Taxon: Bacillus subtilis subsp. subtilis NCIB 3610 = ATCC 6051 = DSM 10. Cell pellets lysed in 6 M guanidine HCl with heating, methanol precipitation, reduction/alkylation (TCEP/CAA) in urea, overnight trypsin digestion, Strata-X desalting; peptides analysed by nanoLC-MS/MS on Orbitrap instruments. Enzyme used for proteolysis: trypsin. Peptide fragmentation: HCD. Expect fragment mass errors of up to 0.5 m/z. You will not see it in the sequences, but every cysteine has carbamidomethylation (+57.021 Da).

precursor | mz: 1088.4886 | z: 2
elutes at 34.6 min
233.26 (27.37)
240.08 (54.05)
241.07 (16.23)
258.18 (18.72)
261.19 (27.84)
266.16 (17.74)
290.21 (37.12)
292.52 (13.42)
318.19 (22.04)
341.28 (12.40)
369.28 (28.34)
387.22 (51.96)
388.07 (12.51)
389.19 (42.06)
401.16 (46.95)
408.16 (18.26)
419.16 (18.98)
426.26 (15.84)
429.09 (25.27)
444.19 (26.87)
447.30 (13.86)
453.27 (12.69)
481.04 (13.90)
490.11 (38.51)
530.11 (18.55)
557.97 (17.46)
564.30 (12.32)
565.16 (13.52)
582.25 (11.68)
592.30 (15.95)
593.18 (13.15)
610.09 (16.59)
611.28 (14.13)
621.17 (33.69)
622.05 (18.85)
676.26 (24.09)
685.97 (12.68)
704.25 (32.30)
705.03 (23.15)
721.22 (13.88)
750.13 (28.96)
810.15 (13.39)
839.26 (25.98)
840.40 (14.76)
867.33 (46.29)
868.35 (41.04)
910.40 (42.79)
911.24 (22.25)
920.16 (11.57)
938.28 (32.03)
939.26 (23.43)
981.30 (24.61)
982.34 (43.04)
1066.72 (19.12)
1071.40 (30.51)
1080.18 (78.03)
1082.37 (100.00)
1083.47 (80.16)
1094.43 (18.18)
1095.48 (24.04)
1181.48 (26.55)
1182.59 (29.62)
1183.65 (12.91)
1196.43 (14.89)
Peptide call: KEEGPYYAGVTACEMTVDR 99%
PTMs: only the fixed ones; Elemental formula: C92H142N24O33S2; Mass error: +0.6 ppm; Cleavages seen: 15 of 18; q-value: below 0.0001; Protein: Uncharacterized protein YwhD (ywhD, P70996); Residues: 89-107; Species: Bacillus subtilis; Measured neutral mass: 2174.963 Da; Order taken from the database: K1-E2, P5-Y6, D18-R19
Marked peaks: 240.08 is b2-H2O | 258.18 is b2 | 290.21 is y2 | 387.22 is b3 | 388.07 is b3 iso1 | 389.19 is y3 | 426.26 is b4-H2O | 444.19 is b4 | 490.11 is y4 | 621.17 is y5 | 676.26 is a6 | 704.25 is b6 | 750.13 is y6 | 839.26 is a7 | 867.33 is b7 | 910.40 is y7 | 911.24 is y7 iso1 | 938.28 is b8 | 939.26 is b8 iso1 | 981.30 is y8 | 1082.37 is y9 | 1083.47 is y9 iso1 | 1094.43 is b10 | 1181.48 is y10